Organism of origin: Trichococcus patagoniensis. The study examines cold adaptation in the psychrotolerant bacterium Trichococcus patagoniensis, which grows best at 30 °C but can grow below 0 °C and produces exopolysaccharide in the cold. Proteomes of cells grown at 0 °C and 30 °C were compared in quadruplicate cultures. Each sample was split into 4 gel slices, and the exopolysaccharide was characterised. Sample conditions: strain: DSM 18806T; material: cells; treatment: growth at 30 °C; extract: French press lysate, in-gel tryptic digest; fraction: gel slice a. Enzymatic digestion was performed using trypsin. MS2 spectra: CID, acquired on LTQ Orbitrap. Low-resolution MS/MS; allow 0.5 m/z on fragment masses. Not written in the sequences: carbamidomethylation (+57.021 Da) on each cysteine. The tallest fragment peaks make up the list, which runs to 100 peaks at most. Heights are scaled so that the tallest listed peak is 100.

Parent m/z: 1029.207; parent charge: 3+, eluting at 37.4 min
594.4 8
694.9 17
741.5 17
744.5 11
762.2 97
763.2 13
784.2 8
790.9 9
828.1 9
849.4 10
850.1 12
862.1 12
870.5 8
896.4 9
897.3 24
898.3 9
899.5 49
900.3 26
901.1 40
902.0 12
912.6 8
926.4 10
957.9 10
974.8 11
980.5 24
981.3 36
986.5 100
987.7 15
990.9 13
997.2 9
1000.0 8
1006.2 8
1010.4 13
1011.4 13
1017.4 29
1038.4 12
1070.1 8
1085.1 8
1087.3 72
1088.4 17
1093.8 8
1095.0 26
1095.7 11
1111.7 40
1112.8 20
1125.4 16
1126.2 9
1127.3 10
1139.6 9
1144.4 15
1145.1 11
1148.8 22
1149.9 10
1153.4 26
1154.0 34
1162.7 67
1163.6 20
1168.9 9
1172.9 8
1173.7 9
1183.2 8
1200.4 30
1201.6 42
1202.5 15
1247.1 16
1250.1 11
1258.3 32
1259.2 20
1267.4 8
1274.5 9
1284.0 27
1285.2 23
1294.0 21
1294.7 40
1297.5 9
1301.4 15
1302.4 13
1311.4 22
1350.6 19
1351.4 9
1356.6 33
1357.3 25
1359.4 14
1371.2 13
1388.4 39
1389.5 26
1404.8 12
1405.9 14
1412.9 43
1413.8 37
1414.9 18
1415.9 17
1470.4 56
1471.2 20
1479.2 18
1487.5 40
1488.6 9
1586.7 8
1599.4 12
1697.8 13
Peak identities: 986.5 is y9 or y29(3+), 762.2 is y7, 1087.3 is y10, 1162.7 is b23(2+), 1470.4 is b29(2+), 899.5 is y8, 1412.9 is b28(2+), 1201.6 is y24(2+), 1487.5 is y14, 1294.7 is y26(2+), 1388.4 is y13, 981.3 is y19(2+), 1356.6 is b27(2+), 1258.3 is y25(2+), 1200.4 is y11, 1095.0 is y21(2+), 1389.5 is y13 13C, 897.3 is b9, 1311.4 is b13, 1350.6 is y27(2+), 1479.2 is y29(2+), 1088.4 is y10 13C, 1125.4 is b11, 1144.4 is y22(2+), 1301.4 is y12, 763.2 is y7 13C, 1302.4 is y12 13C, 1697.8 is b17, 1010.4 is b10, 1038.4 is y20(2+), 849.4 is b17(2+), 898.3 is b9 13C, 1488.6 is y14 13C, 1000.0 is b20(2+), 1172.9 is y23(2+), 1093.8 is b22(2+), 1586.7 is y15, 594.4 is y5
Putative peptide: KQEIANGGVLDADTSVVSTLTSHPAGYINK
Reliability: almost certain, 99%
Modified residues: none | Elemental formula: C133H217N37O47 | Calculated monoisotopic mass: 3084.5728 Da | Matched intensity: 54% | Backbone bonds with an ion: 23 of 29 | Protein: Formate acetyltransferase (C8U37_10680, A0A2T5IM95) | Species: Trichococcus patagoniensis | Order not fixed by the main ion series: Q2-E3, A12-D13, T14-S15, T21-S22, P24-A25, G26-Y27